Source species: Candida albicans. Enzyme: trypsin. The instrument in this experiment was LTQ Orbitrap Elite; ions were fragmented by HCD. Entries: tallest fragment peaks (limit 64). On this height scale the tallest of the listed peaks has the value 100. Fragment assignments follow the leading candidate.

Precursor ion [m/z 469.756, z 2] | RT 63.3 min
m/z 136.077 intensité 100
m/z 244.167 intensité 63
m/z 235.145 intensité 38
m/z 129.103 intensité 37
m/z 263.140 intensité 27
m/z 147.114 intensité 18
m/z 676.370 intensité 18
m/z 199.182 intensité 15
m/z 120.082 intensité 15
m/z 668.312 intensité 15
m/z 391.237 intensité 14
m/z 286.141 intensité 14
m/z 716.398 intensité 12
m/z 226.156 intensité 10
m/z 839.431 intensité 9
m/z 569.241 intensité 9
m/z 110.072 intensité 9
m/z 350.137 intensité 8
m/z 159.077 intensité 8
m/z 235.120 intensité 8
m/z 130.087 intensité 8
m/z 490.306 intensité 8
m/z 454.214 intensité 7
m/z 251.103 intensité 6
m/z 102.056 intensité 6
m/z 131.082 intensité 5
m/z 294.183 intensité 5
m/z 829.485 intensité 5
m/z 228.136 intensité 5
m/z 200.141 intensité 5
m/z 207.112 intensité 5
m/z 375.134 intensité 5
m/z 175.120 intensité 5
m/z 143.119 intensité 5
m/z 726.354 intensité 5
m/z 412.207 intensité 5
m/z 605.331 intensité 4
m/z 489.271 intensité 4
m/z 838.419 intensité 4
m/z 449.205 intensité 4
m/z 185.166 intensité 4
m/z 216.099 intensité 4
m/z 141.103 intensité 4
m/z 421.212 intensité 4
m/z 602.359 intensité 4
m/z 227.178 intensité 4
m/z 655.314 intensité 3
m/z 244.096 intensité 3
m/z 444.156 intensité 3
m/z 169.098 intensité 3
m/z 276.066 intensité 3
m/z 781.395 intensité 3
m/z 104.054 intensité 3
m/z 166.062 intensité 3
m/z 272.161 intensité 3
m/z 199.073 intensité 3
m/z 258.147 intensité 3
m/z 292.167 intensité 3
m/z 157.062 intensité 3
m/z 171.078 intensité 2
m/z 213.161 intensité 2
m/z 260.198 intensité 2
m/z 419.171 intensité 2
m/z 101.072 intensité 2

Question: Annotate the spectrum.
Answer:
ion	m/z
y1 +K	147.114
y2 +P	244.167
y3 +F	391.237
y4 +V	490.306
y5 +D	605.331
y6 +A	676.370
y7 +Y	839.431
b2 +VY	263.140
b4 +AD	449.205
y1-H2O	129.103
y1-NH3	130.087
y2-H2O	226.156
a2	235.145
a4	421.212
internal ADV	286.141
internal YAD	350.137
immonium F	120.082
immonium Y	136.077

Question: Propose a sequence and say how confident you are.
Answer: VYADVFPK
Est. probability: 0.99

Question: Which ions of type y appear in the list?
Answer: y1, y2, y3, y4, y5, y6 and y7.

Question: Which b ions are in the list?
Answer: b2 and b4.

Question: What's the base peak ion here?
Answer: That peak, m/z 136.077, is immonium Y: the immonium ion of tyrosine.